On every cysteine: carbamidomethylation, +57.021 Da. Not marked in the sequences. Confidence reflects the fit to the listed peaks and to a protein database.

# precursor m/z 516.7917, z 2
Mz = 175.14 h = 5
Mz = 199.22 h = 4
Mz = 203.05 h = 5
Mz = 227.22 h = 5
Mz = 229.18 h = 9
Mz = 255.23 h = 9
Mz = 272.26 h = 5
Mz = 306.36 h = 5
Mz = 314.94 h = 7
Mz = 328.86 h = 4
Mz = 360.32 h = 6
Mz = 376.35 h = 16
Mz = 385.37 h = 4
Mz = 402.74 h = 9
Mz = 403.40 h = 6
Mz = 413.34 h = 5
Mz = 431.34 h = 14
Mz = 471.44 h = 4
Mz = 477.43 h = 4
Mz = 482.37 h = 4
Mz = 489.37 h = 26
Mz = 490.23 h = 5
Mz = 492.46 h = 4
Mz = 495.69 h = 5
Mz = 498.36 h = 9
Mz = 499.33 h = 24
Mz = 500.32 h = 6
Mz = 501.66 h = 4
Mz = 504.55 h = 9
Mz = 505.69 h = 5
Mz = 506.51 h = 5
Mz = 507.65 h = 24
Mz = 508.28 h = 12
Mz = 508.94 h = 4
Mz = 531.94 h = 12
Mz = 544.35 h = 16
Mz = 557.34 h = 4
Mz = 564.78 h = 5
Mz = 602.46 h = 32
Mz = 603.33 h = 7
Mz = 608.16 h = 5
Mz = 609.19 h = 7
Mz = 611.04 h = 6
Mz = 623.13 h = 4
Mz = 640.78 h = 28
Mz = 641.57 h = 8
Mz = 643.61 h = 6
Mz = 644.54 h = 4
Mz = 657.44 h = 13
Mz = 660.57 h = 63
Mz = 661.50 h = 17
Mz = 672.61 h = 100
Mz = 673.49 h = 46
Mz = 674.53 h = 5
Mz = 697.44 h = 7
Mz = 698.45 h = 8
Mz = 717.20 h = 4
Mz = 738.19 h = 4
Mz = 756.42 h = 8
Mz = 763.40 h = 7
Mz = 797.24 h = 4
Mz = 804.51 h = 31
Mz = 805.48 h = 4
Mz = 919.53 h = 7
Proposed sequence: IDMAIITQK 99%
Modified residues: none
Molecular formula: C45H81N11O14S
Theoretical neutral mass: 1031.5685 Da
Error: +0.3 ppm
Share of listed intensity explained: 38%
Cleavages seen: 6 of 8
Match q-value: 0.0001
Measured neutral mass: 1031.569 Da
Fragment ions:
376.35 y3
489.37 y4
602.46 y5
673.49 y6
804.51 y7
402.74 y7(2+)
919.53 y8
229.18 b2
360.32 b3
431.34 b4
544.35 b5
657.44 b6
471.44 y4-H2O
413.34 b4-H2O
507.65 parent-H2O(2+)
490.23 y4+i
603.33 y5+i
674.53 y6+i
805.48 y7+i

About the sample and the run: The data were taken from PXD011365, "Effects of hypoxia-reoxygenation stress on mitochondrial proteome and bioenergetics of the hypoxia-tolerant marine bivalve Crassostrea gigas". The sample was prepared from Magallana gigas. Experimental condition: material: gill mitochondria; extract: phosphoprotein-enriched mitochondrial proteins. Protease for the digest: trypsin. Fragments were measured at unit resolution, so match them within 0.5 m/z.